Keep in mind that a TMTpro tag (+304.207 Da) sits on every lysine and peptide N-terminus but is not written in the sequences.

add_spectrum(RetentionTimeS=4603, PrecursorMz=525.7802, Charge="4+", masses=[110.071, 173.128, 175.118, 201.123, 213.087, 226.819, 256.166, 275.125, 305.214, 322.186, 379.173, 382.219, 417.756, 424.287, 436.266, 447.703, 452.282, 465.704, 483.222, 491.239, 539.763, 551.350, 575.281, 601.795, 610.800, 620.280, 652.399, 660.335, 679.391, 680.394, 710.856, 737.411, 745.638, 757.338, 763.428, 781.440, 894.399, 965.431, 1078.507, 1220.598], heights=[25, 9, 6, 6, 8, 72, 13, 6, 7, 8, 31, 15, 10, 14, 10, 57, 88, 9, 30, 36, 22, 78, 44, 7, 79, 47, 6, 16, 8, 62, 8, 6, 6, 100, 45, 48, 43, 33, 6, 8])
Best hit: FVETVAALAHHEGMGAR [very high]
Theoretical neutral mass: 2099.0907 Da | Error: +0.5 ppm | Residues the ladder does not order: G13-A16
Fragment matches: 110.071 -> Imm-H, 173.128 -> TV-CO internal, 175.118 -> y1, 201.123 -> TV internal, 256.166 -> AAL internal, 275.125 -> HH internal, 305.214 -> whole tag, 322.186 -> LAH internal, 379.173 -> y7(2+), 424.287 -> a1, 447.703 -> y8(2+), 452.282 -> b1, 483.222 -> y9(2+), 491.239 -> y5, 539.763 -> y10(2+), 551.350 -> b2, 575.281 -> y11(2+), 601.795 -> y12-H2O(2+), 610.800 -> y12(2+), 620.280 -> y6, 652.399 -> a3, 660.335 -> y13(2+), 680.394 -> b3, 710.856 -> y14(2+), 757.338 -> y7, 763.428 -> b4-H2O, 781.440 -> b4, 894.399 -> y8, 965.431 -> y9, 1220.598 -> y12

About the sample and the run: Digestion protease: trypsin. Acquisition instrument: Orbitrap Fusion Lumos.